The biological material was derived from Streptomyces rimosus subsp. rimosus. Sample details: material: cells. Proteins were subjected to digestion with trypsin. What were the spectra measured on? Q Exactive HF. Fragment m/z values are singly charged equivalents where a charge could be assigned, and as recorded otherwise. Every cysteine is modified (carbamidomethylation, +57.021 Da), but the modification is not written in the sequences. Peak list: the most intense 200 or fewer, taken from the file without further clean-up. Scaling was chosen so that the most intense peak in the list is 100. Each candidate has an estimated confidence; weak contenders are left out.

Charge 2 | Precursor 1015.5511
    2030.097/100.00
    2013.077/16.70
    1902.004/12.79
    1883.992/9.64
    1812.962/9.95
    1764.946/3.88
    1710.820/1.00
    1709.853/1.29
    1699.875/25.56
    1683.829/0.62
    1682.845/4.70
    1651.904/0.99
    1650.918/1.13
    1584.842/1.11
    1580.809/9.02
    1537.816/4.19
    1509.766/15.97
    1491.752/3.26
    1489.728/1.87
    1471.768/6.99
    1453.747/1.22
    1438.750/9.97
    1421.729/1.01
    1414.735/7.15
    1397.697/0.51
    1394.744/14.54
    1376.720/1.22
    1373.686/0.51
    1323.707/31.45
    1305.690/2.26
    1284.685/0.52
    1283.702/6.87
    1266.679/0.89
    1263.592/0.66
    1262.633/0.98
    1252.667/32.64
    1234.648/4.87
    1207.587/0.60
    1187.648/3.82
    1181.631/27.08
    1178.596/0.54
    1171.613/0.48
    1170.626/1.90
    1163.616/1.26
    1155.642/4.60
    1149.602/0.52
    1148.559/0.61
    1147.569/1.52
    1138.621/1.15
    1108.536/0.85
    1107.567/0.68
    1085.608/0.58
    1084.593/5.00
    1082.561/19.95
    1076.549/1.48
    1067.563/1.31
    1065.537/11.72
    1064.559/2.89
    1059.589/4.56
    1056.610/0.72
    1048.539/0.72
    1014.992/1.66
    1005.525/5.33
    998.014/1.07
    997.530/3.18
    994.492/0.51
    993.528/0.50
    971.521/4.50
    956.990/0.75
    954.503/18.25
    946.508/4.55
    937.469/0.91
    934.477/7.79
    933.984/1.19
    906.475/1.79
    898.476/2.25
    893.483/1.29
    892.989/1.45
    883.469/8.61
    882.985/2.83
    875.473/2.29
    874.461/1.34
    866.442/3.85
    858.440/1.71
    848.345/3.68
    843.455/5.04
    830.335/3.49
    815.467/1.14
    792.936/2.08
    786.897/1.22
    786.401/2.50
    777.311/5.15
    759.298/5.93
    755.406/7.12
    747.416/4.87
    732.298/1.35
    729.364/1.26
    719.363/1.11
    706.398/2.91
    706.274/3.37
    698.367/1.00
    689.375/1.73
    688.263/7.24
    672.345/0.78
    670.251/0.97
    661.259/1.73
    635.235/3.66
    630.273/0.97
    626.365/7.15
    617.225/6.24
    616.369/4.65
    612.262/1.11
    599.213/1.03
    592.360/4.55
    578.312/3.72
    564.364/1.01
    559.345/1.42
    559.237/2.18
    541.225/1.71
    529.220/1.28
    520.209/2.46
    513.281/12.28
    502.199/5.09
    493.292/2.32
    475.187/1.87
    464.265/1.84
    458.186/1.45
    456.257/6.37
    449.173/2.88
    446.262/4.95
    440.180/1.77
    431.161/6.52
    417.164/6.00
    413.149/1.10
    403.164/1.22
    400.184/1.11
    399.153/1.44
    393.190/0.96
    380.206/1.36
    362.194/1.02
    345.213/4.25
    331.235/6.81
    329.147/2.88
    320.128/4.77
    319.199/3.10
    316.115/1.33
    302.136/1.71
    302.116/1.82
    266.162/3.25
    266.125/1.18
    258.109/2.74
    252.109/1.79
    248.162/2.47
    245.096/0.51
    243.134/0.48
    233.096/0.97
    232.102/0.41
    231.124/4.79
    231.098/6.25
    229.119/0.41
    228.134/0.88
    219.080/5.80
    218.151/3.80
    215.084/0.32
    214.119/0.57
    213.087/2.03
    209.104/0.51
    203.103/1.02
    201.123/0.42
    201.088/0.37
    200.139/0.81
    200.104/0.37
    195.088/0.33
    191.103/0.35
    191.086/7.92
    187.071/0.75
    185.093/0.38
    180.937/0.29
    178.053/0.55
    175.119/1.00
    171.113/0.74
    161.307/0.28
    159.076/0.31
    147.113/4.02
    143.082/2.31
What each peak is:
147.113: y1+ +K
218.151: y2+ +A
331.235: y3+ +L
446.262: y4+ +D
559.345: y5+ +L
616.369: y6+ +G
747.416: y7+ +M
875.473: y8+ +Q
946.508: y9+ +A
1059.589: y10+ +L
1187.648: y11+ +Q
1438.750: y13+ +NH
1537.816: y14+ +V
1650.918: y15+ +L
1764.946: y16+ +N
882.985: y16++
1902.004: y17+ +H
266.162: b2+ +KH
380.206: b3+ +N
493.292: b4+ +L
592.360: b5+ +V
706.398: b6+ +N
843.455: b7+ +H
971.521: b8+ +Q
1084.593: b9+ +L
1155.642: b10+ +A
1283.702: b11+ +Q
1414.735: b12+ +M
1471.768: b13+ +G
1584.842: b14+ +L
792.936: b14++
1699.875: b15+ +D
1812.962: b16+ +L
1883.992: b17+ +A
200.139: y2-H2O+
201.123: y2-NH3+
858.440: y8-NH3+
1170.626: y11-NH3+
1421.729: y13-NH3+
874.461: y16-NH3++
362.194: b3-H2O+
689.375: b6-NH3+
954.503: b8-NH3+
1138.621: b10-NH3+
1266.679: b11-NH3+
1453.747: b13-H2O+
1682.845: b15-NH3+
898.476: b16-NH3++
933.984: b17-NH3++
564.364: a5+
815.467: a7+
1056.610: a9+
2030.097: parent+
464.265: int HNLV
Possible peptides:
* KHNLVNHQLAQMGLDLAK (99%)
Precursor error: -0.7 ppm; Matched intensity: 42%; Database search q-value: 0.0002; From protein: Trigger factor (tig, A0ABY3ZBJ6); Residues: 311-328; Precursor neutral mass: 2029.088 Da